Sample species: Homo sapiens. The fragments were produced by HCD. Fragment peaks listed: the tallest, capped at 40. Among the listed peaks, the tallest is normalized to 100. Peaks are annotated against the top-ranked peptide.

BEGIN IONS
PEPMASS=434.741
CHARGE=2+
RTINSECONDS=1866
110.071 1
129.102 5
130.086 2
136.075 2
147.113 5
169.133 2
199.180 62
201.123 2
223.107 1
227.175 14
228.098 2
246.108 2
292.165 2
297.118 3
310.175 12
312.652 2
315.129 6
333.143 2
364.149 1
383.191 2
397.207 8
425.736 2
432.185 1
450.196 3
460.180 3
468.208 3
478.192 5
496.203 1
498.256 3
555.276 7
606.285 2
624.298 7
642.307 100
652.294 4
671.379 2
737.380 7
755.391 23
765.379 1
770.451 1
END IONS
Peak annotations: 129.102 = y1-H2O | 130.086 = y1-NH3 | 136.075 = immonium Y | 147.113 = y1 | 199.180 = a2 | 201.123 = int LS | 227.175 = b2 | 228.098 = int SGT-H2O | 246.108 = int SGT | 292.165 = y2-H2O | 310.175 = y2 | 312.652 = y6-H2O++ | 397.207 = y3 | 425.736 = precursor-H2O++ | 498.256 = y4 | 555.276 = y5 | 624.298 = y6-H2O | 642.307 = y6 | 737.380 = y7-H2O | 755.391 = y7
Leading candidate: LLSGTSYK
Confidence: 99%
Formula: C39H65N9O13
Theoretical neutral mass: 867.4702 Da
Measured neutral mass: 867.467 Da
Order taken from the database: none